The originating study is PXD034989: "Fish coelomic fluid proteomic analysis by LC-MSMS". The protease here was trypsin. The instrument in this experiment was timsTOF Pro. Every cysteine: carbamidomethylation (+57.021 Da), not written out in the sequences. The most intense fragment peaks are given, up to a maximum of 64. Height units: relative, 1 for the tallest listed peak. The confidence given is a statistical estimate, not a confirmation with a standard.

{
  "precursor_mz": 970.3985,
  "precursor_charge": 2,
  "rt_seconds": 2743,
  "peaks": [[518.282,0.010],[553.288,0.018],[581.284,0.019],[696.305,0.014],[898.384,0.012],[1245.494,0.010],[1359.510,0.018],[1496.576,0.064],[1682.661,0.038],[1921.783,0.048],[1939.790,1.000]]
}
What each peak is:
| m/z | ion |
|---|---|
| 518.282 | y4 |
| 1359.510 | y11 |
| 1496.576 | y12 +H |
| 1682.661 | y13 +W |
| 898.384 | y14^2+ +I |
| 581.284 | b5 |
| 696.305 | b6 +D |
| 553.288 | a5 |
| 1939.790 | p |
Candidate: GSIWHDSMCTSCEELK
ID confidence: 0.90
Competing matches: none found
Mods: only the fixed ones
Molecular formula: C79H122N22O29S3
Calculated mass: 1938.7910 Da
Cleavages seen: 6 of 15
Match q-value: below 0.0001
Order not fixed by the main ion series: G1-S2, S7-C12, E13-K16